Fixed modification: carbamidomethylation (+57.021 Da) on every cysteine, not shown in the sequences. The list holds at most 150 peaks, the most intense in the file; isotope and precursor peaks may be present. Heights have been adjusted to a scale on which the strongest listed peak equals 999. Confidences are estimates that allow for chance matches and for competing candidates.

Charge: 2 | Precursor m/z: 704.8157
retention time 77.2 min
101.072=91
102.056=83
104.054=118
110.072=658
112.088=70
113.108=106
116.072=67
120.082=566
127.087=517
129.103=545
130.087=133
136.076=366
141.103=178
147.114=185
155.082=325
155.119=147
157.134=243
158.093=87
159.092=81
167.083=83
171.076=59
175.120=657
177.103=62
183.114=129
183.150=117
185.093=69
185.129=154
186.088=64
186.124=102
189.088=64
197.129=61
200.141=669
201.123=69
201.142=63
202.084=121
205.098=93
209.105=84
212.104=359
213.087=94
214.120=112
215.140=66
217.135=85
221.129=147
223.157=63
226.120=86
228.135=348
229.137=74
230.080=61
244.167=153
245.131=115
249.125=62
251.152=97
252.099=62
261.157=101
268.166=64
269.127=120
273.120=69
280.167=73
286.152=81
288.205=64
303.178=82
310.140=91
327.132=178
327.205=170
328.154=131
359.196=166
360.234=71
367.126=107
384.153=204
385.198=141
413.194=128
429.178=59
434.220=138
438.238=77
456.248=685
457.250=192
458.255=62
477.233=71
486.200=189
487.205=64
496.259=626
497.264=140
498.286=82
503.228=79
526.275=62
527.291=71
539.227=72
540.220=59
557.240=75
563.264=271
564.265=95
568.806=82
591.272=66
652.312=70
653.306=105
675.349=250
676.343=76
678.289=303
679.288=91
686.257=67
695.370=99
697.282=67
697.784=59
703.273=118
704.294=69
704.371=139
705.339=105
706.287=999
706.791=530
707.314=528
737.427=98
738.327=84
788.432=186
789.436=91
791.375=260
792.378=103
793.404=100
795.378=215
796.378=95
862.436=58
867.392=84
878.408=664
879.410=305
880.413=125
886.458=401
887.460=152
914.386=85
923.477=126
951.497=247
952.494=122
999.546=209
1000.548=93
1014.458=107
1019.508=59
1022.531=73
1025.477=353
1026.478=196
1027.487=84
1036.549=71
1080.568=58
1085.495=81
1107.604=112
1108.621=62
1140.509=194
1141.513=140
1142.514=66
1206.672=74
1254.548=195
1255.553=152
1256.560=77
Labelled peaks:
immonium Q	101.07
immonium E	102.06
immonium M	104.05
immonium R-17	112.09
immonium F	120.08
a2	127.09
b2	155.08
y1-17	158.09
y1	175.12
b3-17	252.10
b3	269.13
y2-17	286.15
y2	303.18
internal-PND	327.13
b4-17	367.13
b4	384.15
y3	434.22
y4	563.26
y4 isotope	564.27
y5	678.29
y5 isotope	679.29
y6	791.38
y6 isotope	792.38
y7	878.41
y7 isotope	879.41
y7 2nd isotope	880.41
y8	1025.48
y8 isotope	1026.48
y8 2nd isotope	1027.49
y9	1140.51
y9 isotope	1141.51
y9 2nd isotope	1142.51
y10	1254.55
y10 isotope	1255.55
y10 2nd isotope	1256.56
Peptide call: GPNDFSLDEMQR 0.99
Calculated monoisotopic mass: 1407.6089 Da
Mass error: +5.7 ppm
Matched intensity: 29%
Bond coverage: 10 of 11
Species: Candida albicans
Observed mass: 1407.617 Da

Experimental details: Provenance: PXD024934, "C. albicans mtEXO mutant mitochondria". The analysed material came from Candida albicans. Protein digestion was performed with trypsin. Instrument and fragmentation method: LTQ Orbitrap Elite, HCD.